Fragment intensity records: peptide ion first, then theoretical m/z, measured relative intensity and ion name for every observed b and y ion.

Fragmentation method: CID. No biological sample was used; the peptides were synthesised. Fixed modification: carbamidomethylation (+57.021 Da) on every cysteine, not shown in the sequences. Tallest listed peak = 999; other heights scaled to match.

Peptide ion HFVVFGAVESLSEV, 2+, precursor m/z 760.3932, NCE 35
pic 247.129 intensité 46 = y2
pic 285.135 intensité 52 = b2
pic 334.161 intensité 214 = y3
pic 379.703 intensité 2 = b7++
pic 384.203 intensité 139 = b3
pic 429.237 intensité 65 = b8++
pic 447.245 intensité 80 = y4
pic 483.271 intensité 356 = b4
pic 493.758 intensité 45 = b9++
pic 534.277 intensité 249 = y5
pic 537.274 intensité 127 = b10++
pic 593.816 intensité 538 = b11++
pic 630.340 intensité 257 = b5
pic 637.332 intensité 388 = b12++
pic 663.320 intensité 591 = y6
pic 687.361 intensité 197 = b6
pic 701.854 intensité 999 = b13++
pic 833.425 intensité 29 = y8
pic 857.467 intensité 862 = b8
pic 890.447 intensité 214 = y9
pic 986.509 intensité 650 = b9
pic 1037.515 intensité 399 = y10
pic 1073.542 intensité 193 = b10
pic 1136.583 intensité 173 = y11
pic 1186.625 intensité 571 = b11
pic 1235.652 intensité 11 = y12
pic 1273.658 intensité 336 = b12
pic 1402.700 intensité 29 = b13

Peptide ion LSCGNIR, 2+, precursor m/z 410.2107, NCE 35
pic 175.119 intensité 42 = y1
pic 201.123 intensité 252 = b2
pic 230.137 intensité 1 = y4++
pic 288.203 intensité 30 = y2
pic 310.153 intensité 693 = y5++
pic 353.669 intensité 186 = y6++
pic 361.154 intensité 44 = b3
pic 418.175 intensité 5 = b4
pic 459.267 intensité 393 = y4
pic 532.218 intensité 10 = b5
pic 619.298 intensité 999 = y5
pic 645.302 intensité 15 = b6
pic 706.330 intensité 288 = y6

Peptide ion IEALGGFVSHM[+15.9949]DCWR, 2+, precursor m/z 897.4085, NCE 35
pic 314.171 intensité 169 = b3
pic 361.198 intensité 84 = y2
pic 427.255 intensité 40 = b4
pic 484.277 intensité 66 = b5
pic 504.195 intensité 88 = y7++
pic 521.229 intensité 584 = y3
pic 541.298 intensité 79 = b6
pic 553.729 intensité 45 = y8++
pic 627.263 intensité 43 = y9++
pic 636.256 intensité 271 = y4
pic 637.298 intensité 136 = b12++
pic 655.774 intensité 132 = y10++
pic 684.285 intensité 447 = y11++
pic 688.366 intensité 135 = b7
pic 717.313 intensité 34 = b13++
pic 740.827 intensité 253 = y12++
pic 776.345 intensité 907 = y13++
pic 783.291 intensité 340 = y5
pic 787.435 intensité 199 = b8
pic 810.353 intensité 68 = b14++
pic 840.867 intensité 198 = y14++
pic 874.467 intensité 121 = b9
pic 920.350 intensité 323 = y6
pic 1007.382 intensité 999 = y7
pic 1011.526 intensité 226 = b10
pic 1106.451 intensité 519 = y8
pic 1158.561 intensité 117 = b11
pic 1253.519 intensité 118 = y9
pic 1273.588 intensité 333 = b12
pic 1310.541 intensité 107 = y10
pic 1367.562 intensité 407 = y11
pic 1433.619 intensité 30 = b13
pic 1480.646 intensité 45 = y12
pic 1551.683 intensité 23 = y13
pic 1619.698 intensité 78 = b14

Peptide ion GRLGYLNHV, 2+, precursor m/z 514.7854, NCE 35
pic 214.130 intensité 23 = b2
pic 255.145 intensité 113 = y2
pic 274.153 intensité 4 = b5++
pic 327.214 intensité 24 = b3
pic 369.188 intensité 48 = y3
pic 384.235 intensité 20 = b4
pic 387.716 intensité 2 = b7++
pic 408.224 intensité 9 = y7++
pic 456.246 intensité 999 = b8++
pic 482.272 intensité 33 = y4
pic 486.275 intensité 4 = y8++
pic 547.299 intensité 36 = b5
pic 645.336 intensité 7 = y5
pic 660.383 intensité 98 = b6
pic 702.357 intensité 10 = y6
pic 774.426 intensité 357 = b7
pic 815.441 intensité 31 = y7
pic 911.485 intensité 34 = b8

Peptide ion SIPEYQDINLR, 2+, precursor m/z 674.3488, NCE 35
pic 201.123 intensité 10 = b2
pic 288.203 intensité 15 = y2
pic 298.176 intensité 3 = b3
pic 315.682 intensité 1 = y5++
pic 402.246 intensité 55 = y3
pic 427.219 intensité 8 = b4
pic 461.243 intensité 4 = y7++
pic 515.330 intensité 43 = y4
pic 525.764 intensité 3 = y8++
pic 574.291 intensité 999 = y9++
pic 590.282 intensité 22 = b5
pic 630.357 intensité 66 = y5
pic 718.341 intensité 21 = b6
pic 758.416 intensité 69 = y6
pic 833.368 intensité 11 = b7
pic 921.479 intensité 103 = y7
pic 946.452 intensité 22 = b8
pic 1050.521 intensité 34 = y8
pic 1060.495 intensité 11 = b9
pic 1147.574 intensité 225 = y9
pic 1173.579 intensité 13 = b10

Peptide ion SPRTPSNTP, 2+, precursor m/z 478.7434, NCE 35
pic 185.092 intensité 4 = b2
pic 217.118 intensité 78 = y2
pic 331.161 intensité 3 = y3
pic 341.193 intensité 18 = b3
pic 370.688 intensité 25 = b7++
pic 386.701 intensité 7 = y7++
pic 421.212 intensité 676 = b8++
pic 435.227 intensité 21 = y8++
pic 442.241 intensité 64 = b4
pic 515.246 intensité 53 = y5
pic 539.294 intensité 1 = b5
pic 616.294 intensité 27 = y6
pic 626.326 intensité 39 = b6
pic 740.369 intensité 135 = b7
pic 772.395 intensité 6 = y7
pic 841.416 intensité 999 = b8

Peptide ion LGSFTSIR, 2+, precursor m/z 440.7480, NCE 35
pic 171.113 intensité 281 = b2
pic 175.119 intensité 155 = y1
pic 258.145 intensité 183 = b3
pic 288.203 intensité 67 = y2
pic 312.179 intensité 24 = y5++
pic 355.695 intensité 107 = y6++
pic 375.235 intensité 407 = y3
pic 384.206 intensité 20 = y7++
pic 405.213 intensité 189 = b4
pic 476.283 intensité 999 = y4
pic 506.261 intensité 65 = b5
pic 593.293 intensité 18 = b6
pic 623.351 intensité 332 = y5
pic 706.377 intensité 73 = b7
pic 710.383 intensité 728 = y6
pic 767.405 intensité 373 = y7

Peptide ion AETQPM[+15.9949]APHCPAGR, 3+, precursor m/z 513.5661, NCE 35
pic 152.092 intensité 1 = y3++
pic 175.119 intensité 11 = y1
pic 201.087 intensité 60 = b2
pic 232.140 intensité 3 = y2
pic 280.634 intensité 3 = y5++
pic 302.135 intensité 27 = b3
pic 303.178 intensité 9 = y3
pic 349.164 intensité 14 = y6++
pic 397.690 intensité 14 = y7++
pic 400.230 intensité 23 = y4
pic 430.193 intensité 69 = b4
pic 433.208 intensité 27 = y8++
pic 490.219 intensité 22 = b9++
pic 506.726 intensité 22 = y9++
pic 527.246 intensité 7 = b5
pic 555.253 intensité 999 = y10++
pic 560.261 intensité 10 = y5
pic 570.234 intensité 15 = b10++
pic 619.282 intensité 89 = y11++
pic 654.279 intensité 13 = b12++
pic 669.806 intensité 369 = y12++
pic 674.281 intensité 9 = b6
pic 697.320 intensité 33 = y6
pic 734.327 intensité 5 = y13++
pic 745.319 intensité 6 = b7
pic 794.373 intensité 3 = y7
pic 842.371 intensité 4 = b8
pic 865.410 intensité 3 = y8
pic 1109.498 intensité 1 = y10
pic 1139.461 intensité 1 = b10

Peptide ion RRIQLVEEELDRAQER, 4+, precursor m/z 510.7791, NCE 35
pic 157.108 intensité 23 = b2++
pic 175.119 intensité 191 = y1
pic 185.456 intensité 12 = b4+++
pic 213.650 intensité 21 = b3++
pic 216.614 intensité 1 = y3++
pic 220.458 intensité 4 = y5+++
pic 223.150 intensité 5 = b5+++
pic 252.132 intensité 16 = y4++
pic 256.173 intensité 12 = b6+++
pic 277.680 intensité 63 = b4++
pic 296.495 intensité 26 = y7+++
pic 299.187 intensité 7 = b7+++
pic 304.162 intensité 49 = y2
pic 313.210 intensité 31 = b2
pic 330.183 intensité 999 = y5++
pic 334.222 intensité 59 = b5++
pic 339.509 intensité 15 = y8+++
pic 342.201 intensité 10 = b8+++
pic 382.523 intensité 13 = y9+++
pic 383.756 intensité 131 = b6++
pic 385.216 intensité 30 = b9+++
pic 387.696 intensité 67 = y6++
pic 425.537 intensité 13 = y10+++
pic 426.294 intensité 105 = b3
pic 432.220 intensité 114 = y3
pic 458.560 intensité 17 = y11+++
pic 461.253 intensité 13 = b11+++
pic 496.255 intensité 96 = y12+++
pic 503.257 intensité 148 = y4
pic 512.799 intensité 140 = b8++
pic 513.286 intensité 140 = b12+++
pic 554.352 intensité 32 = b4
pic 573.281 intensité 311 = y9++
pic 576.636 intensité 9 = y14+++
pic 577.320 intensité 864 = b9++
pic 579.652 intensité 413 = b14+++
pic 633.862 intensité 177 = b10++
pic 637.802 intensité 560 = y10++
pic 659.358 intensité 41 = y5
pic 667.436 intensité 17 = b5
pic 687.336 intensité 256 = y11++
pic 691.375 intensité 552 = b11++
pic 743.878 intensité 218 = y12++
pic 766.505 intensité 12 = b6
pic 769.426 intensité 3 = b12++
pic 774.385 intensité 7 = y6
pic 804.944 intensité 15 = b13++
pic 807.908 intensité 20 = y13++
pic 864.450 intensité 98 = y14++
pic 868.974 intensité 11 = b14++
pic 887.469 intensité 1 = y7
pic 895.547 intensité 11 = b7
pic 933.495 intensité 2 = b15++
pic 942.500 intensité 5 = y15++
pic 1016.512 intensité 1 = y8
pic 1024.590 intensité 5 = b8
pic 1145.555 intensité 1 = y9
pic 1153.632 intensité 1 = b9